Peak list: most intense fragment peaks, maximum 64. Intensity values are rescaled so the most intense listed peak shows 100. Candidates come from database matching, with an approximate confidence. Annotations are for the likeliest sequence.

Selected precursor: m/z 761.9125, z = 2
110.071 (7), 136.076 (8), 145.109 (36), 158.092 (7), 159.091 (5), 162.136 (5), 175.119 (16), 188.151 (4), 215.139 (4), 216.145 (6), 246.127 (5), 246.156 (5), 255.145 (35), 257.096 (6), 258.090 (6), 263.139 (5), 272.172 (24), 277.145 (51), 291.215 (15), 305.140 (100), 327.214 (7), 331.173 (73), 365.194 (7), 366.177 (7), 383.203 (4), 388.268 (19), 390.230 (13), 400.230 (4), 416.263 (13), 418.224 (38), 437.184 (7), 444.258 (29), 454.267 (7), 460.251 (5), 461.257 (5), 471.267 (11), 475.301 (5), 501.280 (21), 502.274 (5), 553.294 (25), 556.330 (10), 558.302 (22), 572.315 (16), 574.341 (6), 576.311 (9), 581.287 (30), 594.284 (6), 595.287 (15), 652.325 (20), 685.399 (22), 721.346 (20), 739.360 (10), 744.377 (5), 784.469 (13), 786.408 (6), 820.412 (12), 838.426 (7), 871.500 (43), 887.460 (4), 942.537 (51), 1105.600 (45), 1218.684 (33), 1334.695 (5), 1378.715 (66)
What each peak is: 175.119 -> y1 +R, 272.172 -> y2 +P, 400.230 -> y3 +Q, 471.267 -> y4 +A, 572.315 -> y5 +T, 685.399 -> y6 +L, 784.469 -> y7 +V, 871.500 -> y8 +S, 942.537 -> y9 +A, 1105.600 -> y10 +Y, 1218.684 -> y11 +L, 305.140 -> b1 +(itraq4)-C(cam), 418.224 -> b2 +L, 581.287 -> b3 +Y, 652.325 -> b4 +A, 739.360 -> b5 +S, 838.426 -> b6 +V, 158.092 -> y1-NH3, 255.145 -> y2-NH3, 383.203 -> y3-NH3, 721.346 -> b5-H2O, 820.412 -> b6-H2O, 277.145 -> a1, 390.230 -> a2, 215.139 -> LT internal, 136.076 -> imm. Y, 145.109 -> cleaved tag
Proposed sequence: (itraq4)-C(cam)LYASVLTAQPR
Est. probability: 99%
Modifications: an iTRAQ 4-plex tag on the N-terminus and carbamidomethylation on C1
Molecular formula: C64[13C]3H111N18[15N]O19S
From protein: Elongation factor 2 (Eef2, P58252)
Protein positions: 728-739
Precursor neutral mass: 1521.810 Da
Order taken from the database: none

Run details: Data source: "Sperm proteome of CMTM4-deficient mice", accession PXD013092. The sample comes from Mus musculus. Recorded for this sample: material: sperm; itraq mix: Cmtm4 knockout and wild type. Protein digestion was performed with trypsin. For these measurements the instrument was Q Exactive.